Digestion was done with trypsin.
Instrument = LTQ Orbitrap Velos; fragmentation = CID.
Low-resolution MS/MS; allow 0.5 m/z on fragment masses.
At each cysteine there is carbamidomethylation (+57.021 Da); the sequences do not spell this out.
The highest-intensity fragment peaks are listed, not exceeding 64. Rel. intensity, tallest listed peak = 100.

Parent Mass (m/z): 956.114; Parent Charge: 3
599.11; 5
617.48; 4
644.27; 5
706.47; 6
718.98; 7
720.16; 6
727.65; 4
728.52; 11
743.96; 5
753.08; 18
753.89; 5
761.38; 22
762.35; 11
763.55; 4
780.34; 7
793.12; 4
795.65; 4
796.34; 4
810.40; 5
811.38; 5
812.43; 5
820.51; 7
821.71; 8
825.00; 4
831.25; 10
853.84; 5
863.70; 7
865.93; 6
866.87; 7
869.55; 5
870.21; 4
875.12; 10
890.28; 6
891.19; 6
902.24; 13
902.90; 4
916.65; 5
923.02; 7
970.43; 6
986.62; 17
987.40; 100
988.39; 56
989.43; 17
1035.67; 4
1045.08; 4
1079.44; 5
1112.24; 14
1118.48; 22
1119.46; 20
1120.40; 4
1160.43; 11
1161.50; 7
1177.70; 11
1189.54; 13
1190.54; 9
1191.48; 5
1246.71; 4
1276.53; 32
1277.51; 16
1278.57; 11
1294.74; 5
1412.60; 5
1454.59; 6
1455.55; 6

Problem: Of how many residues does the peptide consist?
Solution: 23 residues.

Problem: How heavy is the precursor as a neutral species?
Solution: 2865.320 Da, which is the difference m/z − 1.00728 multiplied by 3.

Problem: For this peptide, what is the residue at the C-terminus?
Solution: Residue: arginine (R).

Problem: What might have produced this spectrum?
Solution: {"YPDHMK[Label:13C(6)15N(2)]QHDFFK[Label:13C(6)15N(2)]SAMPEGYVQER[Label:13C(6)15N(4)]": "confident"}

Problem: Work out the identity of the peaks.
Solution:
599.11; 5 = unassigned
617.48; 4 = unassigned
644.27; 5 = b5+
706.47; 6 = unassigned
718.98; 7 = unassigned
720.16; 6 = unassigned
727.65; 4 = unassigned
728.52; 11 = unassigned
743.96; 5 = unassigned
753.08; 18 = unassigned
753.89; 5 = unassigned
761.38; 22 = y6+
762.35; 11 = unassigned
763.55; 4 = unassigned
780.34; 7 = unassigned
793.12; 4 = unassigned
795.65; 4 = unassigned
796.34; 4 = unassigned
810.40; 5 = unassigned
811.38; 5 = unassigned
812.43; 5 = unassigned
820.51; 7 = unassigned
821.71; 8 = unassigned
825.00; 4 = unassigned
831.25; 10 = unassigned
853.84; 5 = y14++
863.70; 7 = unassigned
865.93; 6 = unassigned
866.87; 7 = unassigned
869.55; 5 = unassigned
870.21; 4 = unassigned
875.12; 10 = b14++
890.28; 6 = unassigned
891.19; 6 = unassigned
902.24; 13 = unassigned
902.90; 4 = unassigned
916.65; 5 = unassigned
923.02; 7 = unassigned
970.43; 6 = y8-NH3+
986.62; 17 = unassigned
987.40; 100 = y8+
988.39; 56 = y8+ isotope
989.43; 17 = unassigned
1035.67; 4 = unassigned
1045.08; 4 = unassigned
1079.44; 5 = unassigned
1112.24; 14 = y18++
1118.48; 22 = y9+
1119.46; 20 = unassigned
1120.40; 4 = unassigned
1160.43; 11 = b9+
1161.50; 7 = b9+ isotope
1177.70; 11 = y19++
1189.54; 13 = y10+
1190.54; 9 = y10+ isotope
1191.48; 5 = unassigned
1246.71; 4 = unassigned
1276.53; 32 = y11+
1277.51; 16 = y11+ isotope
1278.57; 11 = unassigned
1294.74; 5 = unassigned
1412.60; 5 = y12+
1454.59; 6 = b11+
1455.55; 6 = b11+ isotope